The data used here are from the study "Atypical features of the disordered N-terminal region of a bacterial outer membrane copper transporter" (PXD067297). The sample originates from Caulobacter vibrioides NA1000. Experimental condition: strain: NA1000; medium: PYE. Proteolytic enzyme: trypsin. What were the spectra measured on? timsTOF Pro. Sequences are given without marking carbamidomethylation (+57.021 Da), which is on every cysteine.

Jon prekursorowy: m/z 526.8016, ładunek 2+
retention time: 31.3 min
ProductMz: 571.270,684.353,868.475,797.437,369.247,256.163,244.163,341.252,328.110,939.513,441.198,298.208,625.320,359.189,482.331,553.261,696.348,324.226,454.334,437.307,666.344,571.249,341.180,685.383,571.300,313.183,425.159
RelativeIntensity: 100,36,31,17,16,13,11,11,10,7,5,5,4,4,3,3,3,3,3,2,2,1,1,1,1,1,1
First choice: LAALIPDDPK
Posterior probability: 0.99
PTMs: none | Theoretical neutral mass: 1051.5914 Da | Backbone bonds with an ion: 7 of 9 | Species: Caulobacter vibrioides | Measured neutral mass: 1051.589 Da | Order taken from the database: P6-D7, P9-K10
Matched peaks: [(244.163, "y_2"), (256.163, "b_3"), (298.208, "internal ALI"), (324.226, "internal LIP"), (328.110, "internal PDD"), (341.180, "y_3-H2O"), (341.252, "a_4"), (359.189, "y_3"), (369.247, "b_4"), (441.198, "internal IPDD"), (454.334, "a_5"), (482.331, "b_5"), (553.261, "y_5-H2O"), (571.270, "y_5"), (666.344, "y_6-H2O"), (684.353, "y_6"), (797.437, "y_7"), (868.475, "y_8"), (939.513, "y_9")]